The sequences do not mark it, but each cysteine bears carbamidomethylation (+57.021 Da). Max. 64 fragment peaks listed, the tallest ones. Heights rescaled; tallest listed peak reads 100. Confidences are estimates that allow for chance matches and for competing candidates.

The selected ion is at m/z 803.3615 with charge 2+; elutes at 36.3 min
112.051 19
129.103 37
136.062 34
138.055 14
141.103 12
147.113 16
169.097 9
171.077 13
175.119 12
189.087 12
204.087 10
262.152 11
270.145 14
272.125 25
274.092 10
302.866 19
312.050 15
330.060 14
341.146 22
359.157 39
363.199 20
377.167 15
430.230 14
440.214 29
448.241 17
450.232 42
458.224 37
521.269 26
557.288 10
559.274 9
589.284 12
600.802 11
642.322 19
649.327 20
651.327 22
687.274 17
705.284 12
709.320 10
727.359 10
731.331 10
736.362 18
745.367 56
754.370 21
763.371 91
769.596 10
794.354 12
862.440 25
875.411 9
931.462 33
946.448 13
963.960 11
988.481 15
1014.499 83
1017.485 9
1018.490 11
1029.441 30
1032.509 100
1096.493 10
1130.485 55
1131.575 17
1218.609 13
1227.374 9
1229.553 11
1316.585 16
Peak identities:
175.119	y1 +R
262.152	y2 +S
363.199	y3 +T
450.232	y4 +S
521.269	y5 +A
649.327	y6 +Q
763.371	y7 +N
862.440	y8 +V
1029.441	y9 +S[Phospho]
1130.485	y10 +T
1229.553	y11 +V
1316.585	y12 +S
709.320	y13++ +T
189.087	b2 +TS
377.167	b4 +TS
931.462	y9-H3PO4
1032.509	y10-H3PO4
1131.575	y11-H3PO4
1218.609	y12-H3PO4
171.077	b2-H2O
272.125	b3-H2O
359.157	b4-H2O
458.224	b5-H2O
559.274	b6-H2O
745.367	b8-H3PO4
754.370	precursor-H3PO4++
794.354	precursor-H2O++
Possible sequences:
1. TSTSVTS[Phospho]VNQASTSR: 0.99
Elemental formula: C59H105N20O30P; Calculated monoisotopic mass: 1604.7043 Da; Share of listed intensity explained: 55%; Species: Homo sapiens; Residues whose order the peaks leave open: T1-S2

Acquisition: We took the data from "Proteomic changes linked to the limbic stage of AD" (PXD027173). Sample organism: Homo sapiens. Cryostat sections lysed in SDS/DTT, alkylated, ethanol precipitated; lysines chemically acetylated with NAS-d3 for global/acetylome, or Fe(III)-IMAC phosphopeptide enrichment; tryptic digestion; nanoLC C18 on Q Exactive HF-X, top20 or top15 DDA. The protease here was trypsin. Fragmentation was carried out by HCD.